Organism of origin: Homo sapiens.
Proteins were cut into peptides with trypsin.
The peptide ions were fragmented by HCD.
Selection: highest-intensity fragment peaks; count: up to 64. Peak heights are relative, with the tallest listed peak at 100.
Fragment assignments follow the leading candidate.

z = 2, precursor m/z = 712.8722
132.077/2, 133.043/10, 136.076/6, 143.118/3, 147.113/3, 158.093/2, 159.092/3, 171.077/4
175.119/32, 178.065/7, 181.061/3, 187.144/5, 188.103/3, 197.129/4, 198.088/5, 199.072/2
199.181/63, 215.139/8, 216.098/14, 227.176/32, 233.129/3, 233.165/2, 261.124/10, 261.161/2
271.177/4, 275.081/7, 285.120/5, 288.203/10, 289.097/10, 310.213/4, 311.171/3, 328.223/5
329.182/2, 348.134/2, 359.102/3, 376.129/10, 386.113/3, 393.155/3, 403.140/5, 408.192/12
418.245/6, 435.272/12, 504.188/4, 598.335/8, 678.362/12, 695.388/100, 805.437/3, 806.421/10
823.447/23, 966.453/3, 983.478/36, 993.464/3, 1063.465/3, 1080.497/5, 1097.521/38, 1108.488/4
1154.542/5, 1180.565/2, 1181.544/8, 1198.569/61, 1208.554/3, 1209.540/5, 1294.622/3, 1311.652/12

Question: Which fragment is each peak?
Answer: y1 +R = 175.119; y2 +I = 288.203; y3 +F = 435.272; y4 +Y = 598.335; y5 +P = 695.388; y6 +Q = 823.447; y7 +C[+57.0215] = 983.478; y8 +N = 1097.521; y9 +T = 1198.569; y10 +L = 1311.652; b2 +IL = 227.176; b3 +T = 328.223; y1-NH3 = 158.093; y2-NH3 = 271.177; y3-NH3 = 418.245; y5-NH3 = 678.362; y6-NH3 = 806.421; y7-NH3 = 966.453; y8-NH3 = 1080.497; y9-H2O = 1180.565; y9-NH3 = 1181.544; y10-NH3 = 1294.622; b3-H2O = 310.213; a2 = 199.181; internal LT-CO = 187.144; internal TN-CO = 188.103; internal LT-H2O = 197.129; internal TN-H2O = 198.088; internal LT = 215.139; internal TN = 216.098; internal PY-CO = 233.129; internal FI-CO = 233.165; internal PY = 261.124; internal FI = 261.161; internal NC[+57.0215] = 275.081; internal C[+57.0215]Q = 289.097; internal LTN-H2O = 311.171; internal LTN = 329.182; internal TNC[+57.0215] = 376.129; internal NC[+57.0215]Q = 403.140; internal PYF = 408.192; internal TNC[+57.0215]Q = 504.188; imm(C(cam)) = 133.043; imm(Y) = 136.076

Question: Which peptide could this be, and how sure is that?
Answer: ILTNC[+57.0215]QPYFIR 0.99

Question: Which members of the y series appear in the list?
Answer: y1, y2, y3, y4, y5, y6, y7, y8, y9 and y10.

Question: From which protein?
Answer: Unconventional myosin-VIIb (MYO7B, Q6PIF6), residues 643 to 653.

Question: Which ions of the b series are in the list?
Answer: b2 and b3.